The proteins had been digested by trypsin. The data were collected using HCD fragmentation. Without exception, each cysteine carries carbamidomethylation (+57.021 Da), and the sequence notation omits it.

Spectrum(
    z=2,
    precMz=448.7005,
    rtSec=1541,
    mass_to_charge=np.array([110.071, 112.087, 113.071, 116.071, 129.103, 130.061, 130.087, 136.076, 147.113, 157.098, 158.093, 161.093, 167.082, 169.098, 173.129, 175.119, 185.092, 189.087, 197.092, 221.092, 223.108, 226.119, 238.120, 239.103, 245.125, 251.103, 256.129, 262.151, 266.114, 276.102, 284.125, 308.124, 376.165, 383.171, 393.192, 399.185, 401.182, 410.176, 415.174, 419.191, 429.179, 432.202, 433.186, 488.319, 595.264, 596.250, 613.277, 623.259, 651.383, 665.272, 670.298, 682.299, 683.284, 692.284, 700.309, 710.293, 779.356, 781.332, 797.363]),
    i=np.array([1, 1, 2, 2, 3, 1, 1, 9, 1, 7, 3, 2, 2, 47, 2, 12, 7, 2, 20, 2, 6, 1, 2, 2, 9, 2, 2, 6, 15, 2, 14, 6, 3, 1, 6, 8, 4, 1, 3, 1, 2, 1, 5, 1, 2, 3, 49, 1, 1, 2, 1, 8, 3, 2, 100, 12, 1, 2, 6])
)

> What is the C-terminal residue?
R, that is, arginine.

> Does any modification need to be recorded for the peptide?
Yes, the peptide has acetylation on the N-terminus.

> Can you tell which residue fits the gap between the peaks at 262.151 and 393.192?
The difference is 131.041, which corresponds to methionine (M), residue mass 131.040.

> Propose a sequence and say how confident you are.
[Acetyl]-GPSYGMSR, probability 99%

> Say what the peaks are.
112.087 imm. R-NH3; 136.076 imm. Y; 157.098 int. PS-CO; 158.093 y1-NH3; 167.082 int. PS-H2O; 169.098 a2; 175.119 y1; 185.092 int. PS; 197.092 b2; 221.092 int. YG; 223.108 int. SY-CO; 245.125 y2-NH3; 251.103 int. SY; 256.129 a3; 262.151 y2; 266.114 b3-H2O; 276.102 int. GMS; 284.125 b3; 308.124 int. SYG; 376.165 y3-NH3; 393.192 y3; 399.185 y7++; 429.179 b4-H2O; 432.202 y4-H2O; 433.186 y4-NH3; 595.264 y5-H2O; 596.250 y5-NH3; 613.277 y5; 682.299 y6-H2O; 683.284 y6-NH3; 700.309 y6; 779.356 y7-H2O; 797.363 y7

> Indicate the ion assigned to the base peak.
m/z 700.309 is due to y6, that is, the last 6 residues (SYGMSR), charge 1+.

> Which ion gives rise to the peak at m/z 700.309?
That peak, m/z 700.309, is y6: the last 6 residues (SYGMSR), charge 1+.

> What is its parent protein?
Transgelin (TAGLN, Q01995), residues 5 to 12.

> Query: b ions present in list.
b2 and b3.